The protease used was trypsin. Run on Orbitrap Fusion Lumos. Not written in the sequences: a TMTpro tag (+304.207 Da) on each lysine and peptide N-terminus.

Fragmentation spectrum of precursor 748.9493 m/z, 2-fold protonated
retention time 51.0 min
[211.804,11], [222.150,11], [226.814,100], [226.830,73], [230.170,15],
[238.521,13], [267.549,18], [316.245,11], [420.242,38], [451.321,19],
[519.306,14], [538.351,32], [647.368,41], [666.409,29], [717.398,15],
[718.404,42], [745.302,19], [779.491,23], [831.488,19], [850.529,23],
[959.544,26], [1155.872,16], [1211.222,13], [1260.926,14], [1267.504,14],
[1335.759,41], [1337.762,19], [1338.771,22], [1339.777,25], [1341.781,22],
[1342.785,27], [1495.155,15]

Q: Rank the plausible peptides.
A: DVQALQSK, 99%

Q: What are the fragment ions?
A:
b1: 420.242
y1: 451.321
b2: 519.306
y2: 538.351
b3: 647.368
y3: 666.409
b4: 718.404
y4: 779.491
b5: 831.488
y5: 850.529
b6: 959.544

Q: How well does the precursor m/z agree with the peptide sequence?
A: The theoretical m/z is 748.9500, which gives an error of -1.0 ppm.

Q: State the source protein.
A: Uncharacterized protein (Bd3016, Q6MIX9), residues 117 to 124.